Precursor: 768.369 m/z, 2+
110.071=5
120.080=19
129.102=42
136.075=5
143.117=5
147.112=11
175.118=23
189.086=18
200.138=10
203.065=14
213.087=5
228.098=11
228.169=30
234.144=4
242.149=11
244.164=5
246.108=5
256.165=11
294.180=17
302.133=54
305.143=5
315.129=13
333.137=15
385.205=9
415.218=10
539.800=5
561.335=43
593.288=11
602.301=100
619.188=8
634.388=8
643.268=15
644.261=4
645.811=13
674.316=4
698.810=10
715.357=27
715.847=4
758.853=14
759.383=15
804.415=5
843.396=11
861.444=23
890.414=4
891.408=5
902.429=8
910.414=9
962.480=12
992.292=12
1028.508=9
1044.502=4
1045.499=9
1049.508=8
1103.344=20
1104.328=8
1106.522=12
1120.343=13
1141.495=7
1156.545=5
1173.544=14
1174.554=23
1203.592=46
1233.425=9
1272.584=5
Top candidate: TSGSPGSTGGADPAVFK
Confidence in the match: secure, 99%
Other candidates: none found
Modified residues: none | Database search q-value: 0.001 | Precursor neutral mass: 1534.723 Da
Peak identities:
120.08 → immonium F
129.10 → y1-H2O+
147.11 → y1+
189.09 → b2+
213.09 → internal DP
228.10 → b3-H2O+
246.11 → b3+
294.18 → y2+
305.14 → a4+
315.13 → b4-H2O+
333.14 → b4+
561.34 → y5+
593.29 → y13-H2O++
602.30 → y13++
645.81 → y14++
674.32 → y15++
804.42 → y8+
861.44 → y9+
962.48 → y10+
1049.51 → y11+
1106.52 → y12+
1203.59 → y13+

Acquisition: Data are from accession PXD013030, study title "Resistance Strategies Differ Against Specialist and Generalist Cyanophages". Sample details: organism: Synechococcus; treatment: cyanophage infection. Peptides were produced with trypsin as the protease. Fragmentation: HCD; instrument: Q Exactive.